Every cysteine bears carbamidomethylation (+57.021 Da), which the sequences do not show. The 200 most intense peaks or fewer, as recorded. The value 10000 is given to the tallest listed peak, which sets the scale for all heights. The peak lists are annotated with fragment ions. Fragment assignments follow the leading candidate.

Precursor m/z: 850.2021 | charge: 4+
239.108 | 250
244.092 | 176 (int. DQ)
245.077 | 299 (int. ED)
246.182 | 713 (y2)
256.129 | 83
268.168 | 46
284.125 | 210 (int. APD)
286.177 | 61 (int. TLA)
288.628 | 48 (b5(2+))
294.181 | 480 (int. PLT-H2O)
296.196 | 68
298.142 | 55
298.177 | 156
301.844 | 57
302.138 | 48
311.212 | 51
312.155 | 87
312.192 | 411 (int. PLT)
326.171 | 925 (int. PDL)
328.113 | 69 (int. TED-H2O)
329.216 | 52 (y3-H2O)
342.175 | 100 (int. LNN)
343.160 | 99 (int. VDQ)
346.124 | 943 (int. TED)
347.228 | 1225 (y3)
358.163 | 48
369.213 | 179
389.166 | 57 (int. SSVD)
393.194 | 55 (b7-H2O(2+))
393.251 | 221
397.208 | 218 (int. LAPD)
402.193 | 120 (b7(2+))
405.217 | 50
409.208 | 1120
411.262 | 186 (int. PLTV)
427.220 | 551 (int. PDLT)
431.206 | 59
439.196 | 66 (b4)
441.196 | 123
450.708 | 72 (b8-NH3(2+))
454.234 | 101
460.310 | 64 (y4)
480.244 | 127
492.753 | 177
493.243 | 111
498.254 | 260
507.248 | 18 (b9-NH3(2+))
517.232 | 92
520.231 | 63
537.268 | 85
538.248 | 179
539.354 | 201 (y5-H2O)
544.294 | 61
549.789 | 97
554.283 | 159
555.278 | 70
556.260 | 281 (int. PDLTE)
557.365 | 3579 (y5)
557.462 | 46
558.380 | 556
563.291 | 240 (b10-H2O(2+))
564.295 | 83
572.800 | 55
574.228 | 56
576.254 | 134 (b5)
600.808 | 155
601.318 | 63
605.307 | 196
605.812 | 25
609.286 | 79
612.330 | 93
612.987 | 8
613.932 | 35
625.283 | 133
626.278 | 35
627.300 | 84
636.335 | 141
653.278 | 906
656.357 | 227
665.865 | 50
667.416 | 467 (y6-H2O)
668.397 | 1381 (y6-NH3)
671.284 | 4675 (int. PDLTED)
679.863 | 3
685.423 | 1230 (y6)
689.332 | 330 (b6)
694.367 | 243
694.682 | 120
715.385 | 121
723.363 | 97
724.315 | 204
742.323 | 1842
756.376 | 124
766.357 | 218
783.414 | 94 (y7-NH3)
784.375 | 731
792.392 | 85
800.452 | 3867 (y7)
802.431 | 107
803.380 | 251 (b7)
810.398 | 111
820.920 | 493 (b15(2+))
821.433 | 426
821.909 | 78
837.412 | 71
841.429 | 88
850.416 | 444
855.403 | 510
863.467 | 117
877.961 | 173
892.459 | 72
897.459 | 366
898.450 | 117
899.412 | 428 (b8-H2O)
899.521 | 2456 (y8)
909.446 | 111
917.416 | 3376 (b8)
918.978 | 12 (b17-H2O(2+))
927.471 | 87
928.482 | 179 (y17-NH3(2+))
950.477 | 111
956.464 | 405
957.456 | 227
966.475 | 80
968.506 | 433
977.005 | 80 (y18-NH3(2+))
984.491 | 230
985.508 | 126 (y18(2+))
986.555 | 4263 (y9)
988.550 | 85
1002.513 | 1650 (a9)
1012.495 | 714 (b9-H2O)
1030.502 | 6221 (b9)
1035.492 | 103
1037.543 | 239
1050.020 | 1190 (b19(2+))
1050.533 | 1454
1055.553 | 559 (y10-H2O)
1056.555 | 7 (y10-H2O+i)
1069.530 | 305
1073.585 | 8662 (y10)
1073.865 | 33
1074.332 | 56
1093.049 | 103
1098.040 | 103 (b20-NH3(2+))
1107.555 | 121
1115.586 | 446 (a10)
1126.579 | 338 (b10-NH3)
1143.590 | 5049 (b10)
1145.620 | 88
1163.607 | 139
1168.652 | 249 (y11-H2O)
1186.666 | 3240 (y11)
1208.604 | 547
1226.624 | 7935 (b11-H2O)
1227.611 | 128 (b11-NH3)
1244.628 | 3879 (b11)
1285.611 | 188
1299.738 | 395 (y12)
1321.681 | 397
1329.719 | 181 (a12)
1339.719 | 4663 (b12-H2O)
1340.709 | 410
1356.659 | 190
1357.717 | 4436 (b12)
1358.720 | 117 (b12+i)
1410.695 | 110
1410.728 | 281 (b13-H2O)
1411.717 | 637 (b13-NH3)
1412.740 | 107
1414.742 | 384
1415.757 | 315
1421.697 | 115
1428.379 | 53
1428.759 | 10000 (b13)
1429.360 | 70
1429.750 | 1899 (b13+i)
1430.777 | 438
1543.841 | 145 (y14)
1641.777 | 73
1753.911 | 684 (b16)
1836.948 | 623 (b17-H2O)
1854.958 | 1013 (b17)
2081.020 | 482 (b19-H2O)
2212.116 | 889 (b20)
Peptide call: HTAEHLNNLITLAPDLTEDLLSSVDQPLTVK
Match probability: 0.99
Lower-ranked matches: -
Formula: C149H245N39O51; Share of listed intensity explained: 83%; Backbone bonds with an ion: 24 of 30; Taxon: Sordaria macrospora; Precursor neutral mass: 3396.779 Da

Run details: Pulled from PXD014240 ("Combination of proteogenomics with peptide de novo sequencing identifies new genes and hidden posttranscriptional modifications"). organism=Sordaria macrospora. Sample details: strain: R19027 (wild type); genotype: wild type; genome: PRJNA391581; material: mycelium; time: 7 days; medium: BMM liquid medium; method: trypsin digestion, pH 8. Proteolysis: trypsin.